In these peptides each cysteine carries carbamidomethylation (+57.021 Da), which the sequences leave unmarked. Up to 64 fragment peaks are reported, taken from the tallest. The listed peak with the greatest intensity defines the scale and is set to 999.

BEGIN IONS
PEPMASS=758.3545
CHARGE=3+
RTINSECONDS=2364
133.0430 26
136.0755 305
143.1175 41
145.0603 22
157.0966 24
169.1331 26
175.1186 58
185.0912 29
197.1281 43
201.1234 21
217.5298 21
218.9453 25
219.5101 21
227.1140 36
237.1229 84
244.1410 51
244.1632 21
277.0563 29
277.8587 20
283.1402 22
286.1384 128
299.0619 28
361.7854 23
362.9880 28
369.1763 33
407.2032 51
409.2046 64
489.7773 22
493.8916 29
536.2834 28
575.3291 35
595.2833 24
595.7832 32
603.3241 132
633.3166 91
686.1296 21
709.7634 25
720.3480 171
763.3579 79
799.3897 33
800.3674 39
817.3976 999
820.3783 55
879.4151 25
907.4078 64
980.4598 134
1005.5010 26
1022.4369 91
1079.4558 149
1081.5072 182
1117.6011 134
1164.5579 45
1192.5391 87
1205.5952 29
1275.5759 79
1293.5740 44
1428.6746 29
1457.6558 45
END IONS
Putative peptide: SRYPVCGSN(+0.98)GITYPSGCQLR 0.99
PTMs: deamidation on N9; Molecular formula: C95H149N29O32S2; Calculated monoisotopic mass: 2272.0365 Da; Error: +2.3 ppm; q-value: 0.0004; Protein match: Insulin-like growth factor-binding protein 7 (Igfbp7, Q61581); Measured neutral mass: 2272.042 Da; Order not fixed by the main ion series: S1-R2, P4-V5, G16-L19
Explained peaks:
  133.0430 immonium C(cam)
  136.0755 immonium Y
  145.0603 internal-GS
  157.0966 internal-PS-CO
  169.1331 internal-PV-CO
  175.1186 y1+
  185.0912 internal-PS
  197.1281 internal-PV
  227.1140 b2-NH3+
  244.1410 b2+
  286.1384 internal-N(+0.98)GI
  407.2032 b3+
  409.2046 y7++
  575.3291 a5+
  603.3241 b5+
  633.3166 y5+
  720.3480 y6+
  763.3579 b6+
  799.3897 y7-H2O+
  800.3674 y7-NH3+
  817.3976 y7+
  820.3783 b7+
  879.4151 a8+
  907.4078 b8+
  980.4598 y8+
  1022.4369 b9+
  1079.4558 b10+
  1081.5072 y9+
  1192.5391 b11+
  1275.5759 b12-H2O+

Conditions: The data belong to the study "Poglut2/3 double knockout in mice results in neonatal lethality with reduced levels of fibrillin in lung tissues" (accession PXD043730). Sample source (organism): Mus musculus. Cleavage enzyme: trypsin. Tandem mass spectra were obtained on Q Exactive by means of HCD fragmentation.